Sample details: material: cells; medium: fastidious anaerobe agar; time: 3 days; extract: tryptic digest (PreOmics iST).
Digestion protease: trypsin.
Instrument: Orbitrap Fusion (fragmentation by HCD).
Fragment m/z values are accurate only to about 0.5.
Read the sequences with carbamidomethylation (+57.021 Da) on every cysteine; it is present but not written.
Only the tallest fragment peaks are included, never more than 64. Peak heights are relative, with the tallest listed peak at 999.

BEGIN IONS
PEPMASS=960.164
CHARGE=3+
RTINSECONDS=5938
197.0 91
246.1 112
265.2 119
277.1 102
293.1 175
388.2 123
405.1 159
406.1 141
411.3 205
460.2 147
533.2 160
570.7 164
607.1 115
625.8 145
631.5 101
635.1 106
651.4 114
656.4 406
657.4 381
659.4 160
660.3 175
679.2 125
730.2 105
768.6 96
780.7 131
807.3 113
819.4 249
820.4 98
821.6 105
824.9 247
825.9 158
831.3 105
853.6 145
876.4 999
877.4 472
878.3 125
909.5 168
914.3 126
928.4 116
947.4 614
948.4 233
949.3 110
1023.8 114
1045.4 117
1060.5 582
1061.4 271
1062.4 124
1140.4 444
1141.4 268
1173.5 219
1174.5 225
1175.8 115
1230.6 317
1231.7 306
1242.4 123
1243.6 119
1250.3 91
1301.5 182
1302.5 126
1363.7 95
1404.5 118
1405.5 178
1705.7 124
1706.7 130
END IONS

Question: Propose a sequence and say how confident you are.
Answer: EYIGPVDTGIQGAM[Oxidation]EAGILAGYPVVDVK (90%)

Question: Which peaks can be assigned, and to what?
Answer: 246.1 (y(2)+) | 293.1 (b(2)+) | 460.2 (y(4)+) | 651.4 (y(13)++ or b(13)++) | 656.4 (y(6)+) | 659.4 (b(6)+) | 819.4 (y(7)+) | 820.4 (y(7)+ isotope) | 824.9 (y(16)++ or b(16)++) | 853.6 (y(17)++ or b(17)++) | 876.4 (y(8)+) | 877.4 (y(8)+ isotope) | 914.3 (b(9)-H2O+) | 947.4 (y(9)+) | 948.4 (y(9)+ isotope) | 1045.4 (b(10)+) | 1060.5 (y(10)+) | 1061.4 (y(10)+ isotope) | 1173.5 (b(11)+ or y(11)+) | 1230.6 (y(12)+ or b(12)+) | 1301.5 (b(13)+ or y(13)+) | 1705.7 (b(17)+ or y(17)+)

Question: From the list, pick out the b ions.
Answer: b2, b6 and b10.

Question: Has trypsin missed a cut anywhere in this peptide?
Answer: The peptide contains none.